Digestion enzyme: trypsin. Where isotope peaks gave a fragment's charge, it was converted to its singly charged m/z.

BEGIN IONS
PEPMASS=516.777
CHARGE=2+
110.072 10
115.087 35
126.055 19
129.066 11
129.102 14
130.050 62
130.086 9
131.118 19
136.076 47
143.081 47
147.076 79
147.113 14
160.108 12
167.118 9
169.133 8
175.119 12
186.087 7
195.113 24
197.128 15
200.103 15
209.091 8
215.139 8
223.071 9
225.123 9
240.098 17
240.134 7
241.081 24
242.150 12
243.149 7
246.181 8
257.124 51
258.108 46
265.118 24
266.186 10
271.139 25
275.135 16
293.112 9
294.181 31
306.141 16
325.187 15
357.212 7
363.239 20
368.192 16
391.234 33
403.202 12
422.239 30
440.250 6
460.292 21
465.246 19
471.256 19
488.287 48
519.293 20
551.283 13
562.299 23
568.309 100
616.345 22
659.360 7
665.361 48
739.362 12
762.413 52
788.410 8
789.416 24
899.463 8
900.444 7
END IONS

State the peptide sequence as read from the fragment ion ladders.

The uncharged mass of the precursor at m/z 516.777 (2+) is 1031.539 Da.

Reading from the C-terminal end, the y series starts at water plus a proton (19.018):
y1 147.076: +128.058 = Q
y2 275.135: +128.059 = Q
y4 471.256: +196.121 = a gap that fits P + V (order open)
y5 568.309: +97.053 = P
y6 665.361: +97.052 = P
y7 762.413: +97.052 = P
Step from the final y ion to the whole peptide (MH+): 270.13 = a gap that fits N + R (order open)

The b series goes from the N-terminus, and its starting value is a proton (1.007):
b2 143.081: +142.074 = maybe A + A
b3 271.139: +128.058 = Q
b4 368.192: +97.053 = P
b5 465.246: +97.054 = P
b6 562.299: +97.053 = P

The steps fix (142.074 Da)QPPP(196.121 Da)QQ, where a mass stands for residues that they leave open.

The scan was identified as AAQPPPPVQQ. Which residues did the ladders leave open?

Gap 142.074 -> AA (142.074)
Gap 196.121 -> PV (196.121)
Total: 1031.540 Da calculated, 1031.539 Da from the precursor.

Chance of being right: 99%
Peak labels:
115.087,a2+
129.066,y1-H2O+
130.050,y1-NH3+
143.081,b2+
147.076,y1+
167.118,internal PP-CO
169.133,internal PV-CO
195.113,internal PP
197.128,internal PV
200.103,internal AQ
257.124,y2-H2O+
258.108,y2-NH3+
271.139,b3+
275.135,y2+
294.181,internal PPV
325.187,internal PVQ
368.192,b4+
391.234,internal PPPV
422.239,internal PPVQ
465.246,b5+
471.256,y4+
488.287,internal PPPPV
519.293,internal PPPVQ
551.283,y5-NH3+
562.299,b6+
568.309,y5+
616.345,internal PPPPVQ
665.361,y6+
762.413,y7+